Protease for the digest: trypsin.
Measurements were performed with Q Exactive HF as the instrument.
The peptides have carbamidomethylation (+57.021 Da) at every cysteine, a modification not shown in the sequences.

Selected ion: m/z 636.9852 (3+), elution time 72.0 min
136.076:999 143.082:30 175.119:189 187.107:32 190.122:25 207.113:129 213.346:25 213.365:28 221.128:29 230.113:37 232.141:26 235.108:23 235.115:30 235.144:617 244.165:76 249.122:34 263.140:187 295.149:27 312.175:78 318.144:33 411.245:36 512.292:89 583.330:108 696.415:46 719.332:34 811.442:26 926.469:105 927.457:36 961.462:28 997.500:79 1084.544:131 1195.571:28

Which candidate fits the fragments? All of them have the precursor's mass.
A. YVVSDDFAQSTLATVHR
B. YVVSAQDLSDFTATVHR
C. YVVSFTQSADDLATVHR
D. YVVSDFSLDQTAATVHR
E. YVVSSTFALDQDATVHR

Pick C, YVVSFTQSADDLATVHR. Matching the b and y ions to the spectrum gives 7 for A, 6 for B, 11 for C, 6 for D and 6 for E.

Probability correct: 99%
Peak labels:
imm. Y 136.08
y1 175.12
int(VS) 187.11
int(SF-CO) 207.11
int(FT-CO) 221.13
int(TQ) 230.11
int(SF) 235.11
a2 235.14
int(FT) 249.12
b2 263.14
y2-NH3 295.15
y2 312.18
y3 411.25
y4 512.29
y5 583.33
y6 696.42
y7 811.44
y8 926.47
y9 997.50
y10 1084.54
y11-NH3 1195.57